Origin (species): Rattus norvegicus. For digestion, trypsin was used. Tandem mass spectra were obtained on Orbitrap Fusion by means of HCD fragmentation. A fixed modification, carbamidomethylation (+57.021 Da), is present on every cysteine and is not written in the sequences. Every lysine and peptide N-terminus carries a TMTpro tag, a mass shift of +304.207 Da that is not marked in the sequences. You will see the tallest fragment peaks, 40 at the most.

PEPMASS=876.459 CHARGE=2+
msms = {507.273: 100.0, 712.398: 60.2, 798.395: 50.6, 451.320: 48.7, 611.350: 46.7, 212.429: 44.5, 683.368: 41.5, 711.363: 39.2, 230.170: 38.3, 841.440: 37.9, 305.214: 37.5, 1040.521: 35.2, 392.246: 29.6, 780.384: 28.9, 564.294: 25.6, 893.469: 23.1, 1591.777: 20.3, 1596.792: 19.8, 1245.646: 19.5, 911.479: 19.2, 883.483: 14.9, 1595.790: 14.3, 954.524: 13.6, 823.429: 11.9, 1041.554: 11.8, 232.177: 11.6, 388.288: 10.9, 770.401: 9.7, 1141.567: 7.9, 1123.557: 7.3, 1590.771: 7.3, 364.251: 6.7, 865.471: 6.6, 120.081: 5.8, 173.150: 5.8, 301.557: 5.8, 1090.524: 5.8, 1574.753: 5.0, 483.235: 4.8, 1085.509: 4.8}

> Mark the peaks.
451.320 y1 +K; 611.350 y2 +C; 712.398 y3 +T; 841.440 y4 +E; 954.524 y5 +I; 1041.554 y6 +S; 1245.646 y8 +GF; 392.246 b1 +S; 507.273 b2 +D; 564.294 b3 +G; 711.363 b4 +F; 798.395 b5 +S; 911.479 b6 +I; 1040.521 b7 +E; 1141.567 b8 +T; 823.429 y4-18; 780.384 b5-18; 893.469 b6-18; 1123.557 b8-18; 364.251 a1; 683.368 a4; 770.401 a5; 883.483 a6; 120.081 F immonium; 305.214 intact tag

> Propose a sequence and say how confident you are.
SDGFSIETCK (confidence 0.99)

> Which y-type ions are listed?
y1, y2, y3, y4, y5, y6 and y8.

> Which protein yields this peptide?
Calpain-2 catalytic subunit (Capn2, Q07009), residues 569 to 578.